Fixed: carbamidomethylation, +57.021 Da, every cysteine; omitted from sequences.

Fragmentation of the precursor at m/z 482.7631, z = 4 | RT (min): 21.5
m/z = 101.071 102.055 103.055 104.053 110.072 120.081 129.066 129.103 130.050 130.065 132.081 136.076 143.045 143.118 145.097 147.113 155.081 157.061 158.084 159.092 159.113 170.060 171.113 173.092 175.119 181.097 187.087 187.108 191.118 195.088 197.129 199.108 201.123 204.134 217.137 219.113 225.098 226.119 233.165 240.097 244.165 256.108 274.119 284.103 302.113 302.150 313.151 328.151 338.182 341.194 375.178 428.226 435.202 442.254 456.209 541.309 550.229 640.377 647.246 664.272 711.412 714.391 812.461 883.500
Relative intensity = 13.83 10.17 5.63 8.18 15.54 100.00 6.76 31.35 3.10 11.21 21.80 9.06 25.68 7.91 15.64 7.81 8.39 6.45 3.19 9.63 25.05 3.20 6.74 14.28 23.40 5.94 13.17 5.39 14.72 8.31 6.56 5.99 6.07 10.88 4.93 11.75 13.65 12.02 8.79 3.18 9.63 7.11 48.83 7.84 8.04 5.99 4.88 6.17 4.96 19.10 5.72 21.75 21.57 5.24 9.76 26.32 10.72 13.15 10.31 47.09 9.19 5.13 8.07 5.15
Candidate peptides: {"NSKPTEQLFATAVISHGK": "confident, 99%"}
Mods: none; Precursor error: +3.6 ppm; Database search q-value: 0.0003; Order not fixed by the main ion series: N1-F9
Peak assignments:
ion	m/z
imm. F	120.081
y1-H2O	129.103
y5	541.309
y4	428.226
y3	341.194
imm. H	110.072
imm. Q	101.071
y6	640.377
y2	204.134
imm. E	102.055
PTEQ internal	456.209
y7	711.412
y8	812.461
y1	147.113
PTE internal	328.151
y2-NH3	187.108
y9²⁺	442.254
y9	883.500
ISH internal	338.182
b3-NH3	313.151

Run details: The proteins were cleaved with trypsin. These spectra were measured on Q Exactive.